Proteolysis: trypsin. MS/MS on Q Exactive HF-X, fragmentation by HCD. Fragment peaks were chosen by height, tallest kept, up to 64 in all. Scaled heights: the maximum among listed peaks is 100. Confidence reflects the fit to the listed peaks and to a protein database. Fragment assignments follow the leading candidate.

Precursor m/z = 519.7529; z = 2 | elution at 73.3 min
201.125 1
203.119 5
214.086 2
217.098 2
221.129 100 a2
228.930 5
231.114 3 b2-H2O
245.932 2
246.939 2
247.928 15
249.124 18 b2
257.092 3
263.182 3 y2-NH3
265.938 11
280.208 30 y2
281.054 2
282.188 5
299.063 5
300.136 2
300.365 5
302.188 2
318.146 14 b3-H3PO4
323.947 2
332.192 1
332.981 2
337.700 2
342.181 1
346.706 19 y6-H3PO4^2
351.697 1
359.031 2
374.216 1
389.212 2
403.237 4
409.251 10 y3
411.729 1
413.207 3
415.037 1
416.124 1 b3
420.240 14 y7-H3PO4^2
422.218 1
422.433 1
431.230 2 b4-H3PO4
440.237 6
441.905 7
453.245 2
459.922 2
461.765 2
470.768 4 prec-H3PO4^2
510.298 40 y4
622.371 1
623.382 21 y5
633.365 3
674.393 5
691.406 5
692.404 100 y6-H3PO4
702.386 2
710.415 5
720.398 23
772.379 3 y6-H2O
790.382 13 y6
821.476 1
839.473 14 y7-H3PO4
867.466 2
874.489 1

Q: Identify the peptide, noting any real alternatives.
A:
* TFS[Phospho]LTEVR[Label:13C(6)], probability 0.99

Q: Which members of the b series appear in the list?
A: b2 and b3.

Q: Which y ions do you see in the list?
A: y2, y3, y4, y5 and y6.

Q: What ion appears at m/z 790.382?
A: The signal at m/z 790.382 is annotated y6: the last 6 residues (SLTEVR), charge 1+.

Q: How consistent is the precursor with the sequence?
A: Theoretical m/z 519.7518; mass error +2.2 ppm.